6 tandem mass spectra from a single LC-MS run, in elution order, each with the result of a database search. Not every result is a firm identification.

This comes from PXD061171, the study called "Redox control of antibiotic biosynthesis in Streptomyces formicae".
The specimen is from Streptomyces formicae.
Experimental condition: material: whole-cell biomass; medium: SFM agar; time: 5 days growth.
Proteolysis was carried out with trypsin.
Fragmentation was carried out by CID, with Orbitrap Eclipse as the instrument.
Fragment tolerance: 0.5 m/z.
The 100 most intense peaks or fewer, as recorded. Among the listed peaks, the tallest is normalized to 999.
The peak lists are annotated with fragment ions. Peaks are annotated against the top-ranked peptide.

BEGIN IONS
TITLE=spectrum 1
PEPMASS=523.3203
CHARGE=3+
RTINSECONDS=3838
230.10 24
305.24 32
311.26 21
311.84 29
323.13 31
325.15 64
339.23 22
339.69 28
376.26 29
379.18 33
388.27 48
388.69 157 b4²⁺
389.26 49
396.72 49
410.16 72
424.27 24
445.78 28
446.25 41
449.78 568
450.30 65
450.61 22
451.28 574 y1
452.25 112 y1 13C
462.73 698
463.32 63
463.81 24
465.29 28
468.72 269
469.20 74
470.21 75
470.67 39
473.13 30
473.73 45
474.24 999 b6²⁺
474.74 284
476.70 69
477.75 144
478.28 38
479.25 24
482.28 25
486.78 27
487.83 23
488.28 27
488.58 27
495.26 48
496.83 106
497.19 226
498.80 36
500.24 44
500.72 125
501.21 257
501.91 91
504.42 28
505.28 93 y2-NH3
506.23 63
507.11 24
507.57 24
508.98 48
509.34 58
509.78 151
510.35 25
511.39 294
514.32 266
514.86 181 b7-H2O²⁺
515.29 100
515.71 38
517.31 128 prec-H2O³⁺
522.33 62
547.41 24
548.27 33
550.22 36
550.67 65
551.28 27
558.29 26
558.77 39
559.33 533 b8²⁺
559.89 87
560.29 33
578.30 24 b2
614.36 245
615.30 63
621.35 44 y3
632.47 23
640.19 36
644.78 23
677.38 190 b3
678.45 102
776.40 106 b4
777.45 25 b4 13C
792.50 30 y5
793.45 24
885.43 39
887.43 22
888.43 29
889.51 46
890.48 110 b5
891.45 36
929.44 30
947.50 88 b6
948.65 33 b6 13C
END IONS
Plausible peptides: {"(tmtpro)-C(cam)IVVNGVAK(tmtpro)": 0.90}
Precursor neutral mass: 1566.939 Da

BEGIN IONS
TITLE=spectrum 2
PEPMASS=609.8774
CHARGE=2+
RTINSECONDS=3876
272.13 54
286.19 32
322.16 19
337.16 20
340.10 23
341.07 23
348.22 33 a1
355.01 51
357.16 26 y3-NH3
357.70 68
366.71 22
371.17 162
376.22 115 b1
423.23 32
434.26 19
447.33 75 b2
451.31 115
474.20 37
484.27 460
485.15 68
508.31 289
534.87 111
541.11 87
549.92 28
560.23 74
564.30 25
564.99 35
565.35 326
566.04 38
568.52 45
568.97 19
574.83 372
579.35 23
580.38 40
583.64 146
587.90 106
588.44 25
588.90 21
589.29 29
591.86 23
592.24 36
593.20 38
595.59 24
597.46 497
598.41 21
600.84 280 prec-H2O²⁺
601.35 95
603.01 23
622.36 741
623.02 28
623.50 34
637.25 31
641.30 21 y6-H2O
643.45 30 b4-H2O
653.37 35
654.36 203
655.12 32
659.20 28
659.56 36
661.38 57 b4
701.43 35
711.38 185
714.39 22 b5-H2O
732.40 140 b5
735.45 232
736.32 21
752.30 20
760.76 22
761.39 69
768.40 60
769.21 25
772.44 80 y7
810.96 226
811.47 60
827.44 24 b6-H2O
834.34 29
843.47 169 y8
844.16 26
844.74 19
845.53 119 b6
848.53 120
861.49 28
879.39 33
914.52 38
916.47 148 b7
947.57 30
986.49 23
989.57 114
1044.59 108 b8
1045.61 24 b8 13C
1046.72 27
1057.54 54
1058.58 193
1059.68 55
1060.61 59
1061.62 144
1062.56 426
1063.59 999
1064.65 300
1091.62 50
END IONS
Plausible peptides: {"(tmtpro)-AALTALAQR": 0.90}
Taxon: Streptomyces formicae
Precursor neutral mass: 1217.740 Da

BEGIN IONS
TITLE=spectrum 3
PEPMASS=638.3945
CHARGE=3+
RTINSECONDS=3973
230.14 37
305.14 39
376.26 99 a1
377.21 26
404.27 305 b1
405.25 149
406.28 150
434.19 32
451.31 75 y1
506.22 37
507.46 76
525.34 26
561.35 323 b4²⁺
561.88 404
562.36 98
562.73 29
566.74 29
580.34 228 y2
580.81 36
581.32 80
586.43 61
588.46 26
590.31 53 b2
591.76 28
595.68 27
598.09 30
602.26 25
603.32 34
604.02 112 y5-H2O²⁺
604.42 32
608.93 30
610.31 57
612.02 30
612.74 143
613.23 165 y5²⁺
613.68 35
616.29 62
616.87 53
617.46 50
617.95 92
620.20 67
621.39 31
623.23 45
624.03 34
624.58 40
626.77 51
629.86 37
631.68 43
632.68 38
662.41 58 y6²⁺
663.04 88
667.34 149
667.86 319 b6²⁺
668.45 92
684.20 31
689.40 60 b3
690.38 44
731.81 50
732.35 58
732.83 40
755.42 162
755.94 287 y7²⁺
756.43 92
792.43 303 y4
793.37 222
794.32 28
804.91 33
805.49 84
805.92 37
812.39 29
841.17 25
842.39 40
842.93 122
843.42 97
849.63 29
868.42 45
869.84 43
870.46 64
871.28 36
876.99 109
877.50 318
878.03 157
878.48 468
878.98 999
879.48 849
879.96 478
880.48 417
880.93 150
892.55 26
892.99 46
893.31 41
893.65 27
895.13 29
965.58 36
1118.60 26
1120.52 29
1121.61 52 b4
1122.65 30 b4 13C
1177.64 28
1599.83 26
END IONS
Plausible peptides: {"(tmtpro)-VWVK(tmtpro)PDEK(tmtpro)": 0.99}
Taxon: Streptomyces formicae
Precursor neutral mass: 1912.162 Da

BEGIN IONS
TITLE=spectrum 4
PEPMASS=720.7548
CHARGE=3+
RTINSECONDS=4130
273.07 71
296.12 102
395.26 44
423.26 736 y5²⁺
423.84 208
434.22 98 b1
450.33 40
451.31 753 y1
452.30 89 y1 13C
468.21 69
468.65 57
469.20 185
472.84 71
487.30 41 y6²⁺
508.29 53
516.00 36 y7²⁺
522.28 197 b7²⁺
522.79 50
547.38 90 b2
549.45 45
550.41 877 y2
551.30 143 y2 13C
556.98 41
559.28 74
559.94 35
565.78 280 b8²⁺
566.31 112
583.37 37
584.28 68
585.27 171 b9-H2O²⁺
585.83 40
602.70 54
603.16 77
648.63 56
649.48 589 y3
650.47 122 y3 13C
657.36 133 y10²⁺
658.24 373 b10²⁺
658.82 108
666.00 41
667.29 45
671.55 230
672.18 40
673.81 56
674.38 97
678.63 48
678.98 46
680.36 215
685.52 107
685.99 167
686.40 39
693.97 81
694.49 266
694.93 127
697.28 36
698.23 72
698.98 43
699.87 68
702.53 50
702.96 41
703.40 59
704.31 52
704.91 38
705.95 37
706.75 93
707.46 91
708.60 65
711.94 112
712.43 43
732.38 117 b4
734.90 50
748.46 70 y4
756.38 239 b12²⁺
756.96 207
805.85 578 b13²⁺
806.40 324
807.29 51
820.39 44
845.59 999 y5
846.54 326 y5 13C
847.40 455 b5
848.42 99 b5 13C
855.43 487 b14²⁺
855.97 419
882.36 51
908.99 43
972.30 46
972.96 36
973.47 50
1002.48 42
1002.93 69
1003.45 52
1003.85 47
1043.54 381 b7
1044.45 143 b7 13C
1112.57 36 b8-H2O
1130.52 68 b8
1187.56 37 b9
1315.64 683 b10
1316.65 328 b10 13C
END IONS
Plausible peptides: {"(tmtpro)-ELGQDPVSGQPVVVK(tmtpro)": 0.99}
Taxon: Streptomyces formicae
Precursor neutral mass: 2159.243 Da

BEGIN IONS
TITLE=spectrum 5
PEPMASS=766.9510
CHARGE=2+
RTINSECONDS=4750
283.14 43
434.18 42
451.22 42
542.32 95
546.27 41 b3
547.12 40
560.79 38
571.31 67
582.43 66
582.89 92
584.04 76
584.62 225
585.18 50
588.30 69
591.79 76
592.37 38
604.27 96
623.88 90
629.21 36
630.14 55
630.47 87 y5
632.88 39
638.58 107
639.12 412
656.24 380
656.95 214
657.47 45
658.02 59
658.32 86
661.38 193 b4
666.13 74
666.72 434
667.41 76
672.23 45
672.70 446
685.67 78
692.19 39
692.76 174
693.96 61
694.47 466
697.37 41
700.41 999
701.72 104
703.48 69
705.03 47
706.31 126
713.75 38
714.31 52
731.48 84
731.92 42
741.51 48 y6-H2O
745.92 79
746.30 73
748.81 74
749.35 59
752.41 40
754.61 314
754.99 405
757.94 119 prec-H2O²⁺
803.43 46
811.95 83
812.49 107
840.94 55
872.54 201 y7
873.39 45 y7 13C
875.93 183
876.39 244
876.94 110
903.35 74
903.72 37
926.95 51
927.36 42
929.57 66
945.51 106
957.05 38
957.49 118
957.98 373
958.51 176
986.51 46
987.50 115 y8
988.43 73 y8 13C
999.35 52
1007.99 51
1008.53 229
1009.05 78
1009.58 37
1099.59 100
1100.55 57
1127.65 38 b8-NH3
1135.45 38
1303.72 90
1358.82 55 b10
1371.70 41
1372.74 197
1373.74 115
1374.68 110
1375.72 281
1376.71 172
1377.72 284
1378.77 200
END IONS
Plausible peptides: {"(tmtpro)-GAIDLELQITR": 0.60}
Precursor neutral mass: 1531.887 Da

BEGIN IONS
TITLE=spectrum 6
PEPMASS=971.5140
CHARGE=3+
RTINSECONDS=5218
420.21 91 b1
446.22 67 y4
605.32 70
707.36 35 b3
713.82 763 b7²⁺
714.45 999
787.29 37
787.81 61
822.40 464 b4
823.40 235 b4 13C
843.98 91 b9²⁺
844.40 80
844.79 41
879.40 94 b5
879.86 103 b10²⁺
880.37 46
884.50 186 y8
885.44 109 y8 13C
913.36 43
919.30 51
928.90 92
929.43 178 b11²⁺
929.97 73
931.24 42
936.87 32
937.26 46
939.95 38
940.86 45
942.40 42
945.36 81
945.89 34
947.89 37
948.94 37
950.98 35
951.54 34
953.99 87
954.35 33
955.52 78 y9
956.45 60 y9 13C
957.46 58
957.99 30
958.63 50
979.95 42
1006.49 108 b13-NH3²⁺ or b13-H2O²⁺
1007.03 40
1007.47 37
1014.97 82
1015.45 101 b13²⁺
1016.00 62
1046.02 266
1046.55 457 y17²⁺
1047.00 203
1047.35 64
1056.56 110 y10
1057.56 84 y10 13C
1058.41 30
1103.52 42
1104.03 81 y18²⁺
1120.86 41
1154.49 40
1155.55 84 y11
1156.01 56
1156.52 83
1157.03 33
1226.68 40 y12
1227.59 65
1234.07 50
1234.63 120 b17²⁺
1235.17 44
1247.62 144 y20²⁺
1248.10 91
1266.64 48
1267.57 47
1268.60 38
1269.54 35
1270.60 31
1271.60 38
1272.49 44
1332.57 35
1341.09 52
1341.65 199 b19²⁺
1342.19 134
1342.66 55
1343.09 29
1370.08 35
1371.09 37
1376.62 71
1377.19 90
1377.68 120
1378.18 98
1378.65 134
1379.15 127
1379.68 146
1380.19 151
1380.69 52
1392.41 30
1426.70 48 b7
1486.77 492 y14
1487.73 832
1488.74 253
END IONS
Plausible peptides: {"(tmtpro)-DWTDGK(tmtpro)DPYAVTAPLLDVDGR": 0.99}
Taxon: Streptomyces formicae
Precursor neutral mass: 2911.520 Da